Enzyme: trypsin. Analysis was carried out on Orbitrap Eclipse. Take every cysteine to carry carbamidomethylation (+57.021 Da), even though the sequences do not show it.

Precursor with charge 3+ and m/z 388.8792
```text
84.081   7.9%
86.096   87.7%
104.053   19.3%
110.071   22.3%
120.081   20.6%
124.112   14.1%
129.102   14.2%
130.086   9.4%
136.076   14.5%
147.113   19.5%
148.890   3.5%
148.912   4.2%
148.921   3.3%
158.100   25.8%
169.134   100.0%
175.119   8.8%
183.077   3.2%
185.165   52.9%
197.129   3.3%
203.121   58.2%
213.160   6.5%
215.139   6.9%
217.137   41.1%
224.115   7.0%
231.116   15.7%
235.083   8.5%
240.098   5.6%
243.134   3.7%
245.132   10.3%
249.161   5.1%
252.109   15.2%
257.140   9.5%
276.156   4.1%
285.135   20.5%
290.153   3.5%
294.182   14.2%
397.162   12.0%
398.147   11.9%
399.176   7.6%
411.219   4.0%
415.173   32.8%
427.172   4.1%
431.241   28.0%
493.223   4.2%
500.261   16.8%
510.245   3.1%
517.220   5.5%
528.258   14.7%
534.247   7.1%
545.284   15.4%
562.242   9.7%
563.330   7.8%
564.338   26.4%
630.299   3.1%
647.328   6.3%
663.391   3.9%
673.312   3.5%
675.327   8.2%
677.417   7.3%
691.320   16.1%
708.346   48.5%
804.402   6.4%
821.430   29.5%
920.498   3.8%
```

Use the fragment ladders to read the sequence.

For precursor m/z 388.8792 and charge 3+: neutral mass 1163.616 Da.

y ladder from the C-terminus, baseline water + proton = 19.018:
y1 147.113: +128.095 = K
y2 294.182: +147.069 = F
y3 431.241: +137.059 = H
y4 545.284: +114.043 = N
y5 708.346: +163.062 = Y
y6 821.430: +113.084 = L/I
y7 920.498: +99.068 = V
From the final y ion to the whole peptide (MH+): 244.13 = a gap that fits F + P, or L/I + M (order open)

Combined: [244.13 Da]VLYNHFK. These steps give only the mass of each gap. Each L may be isoleucine.

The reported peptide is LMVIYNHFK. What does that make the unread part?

244.13: LM, 244.125 by calculation
The whole peptide comes to 1163.616 Da, against 1163.616 measured.

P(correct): 0.99
What each peak is: y1 at 147.113; y2 at 294.182; y3 at 431.241; y4 at 545.284; y5 at 708.346; y6 at 821.430; y6(2+) at 411.219; y7 at 920.498; b2 at 245.132; y1-18 at 129.102; y1-17 at 130.086; y4-17 at 528.258; y5-17 at 691.320; y6-17 at 804.402; a2 at 217.137; VI-28 internal at 185.165; MV-28 internal at 203.121; VI internal at 213.160; NH-28 internal at 224.115; MV internal at 231.116; NH internal at 252.109; HF-28 internal at 257.140; HF internal at 285.135; NHF internal at 399.176; YNH internal at 415.173; YNHF internal at 562.242; immonium K-17 at 84.081; immonium L/I at 86.096; immonium M at 104.053; immonium H at 110.071; immonium F at 120.081; immonium Y at 136.076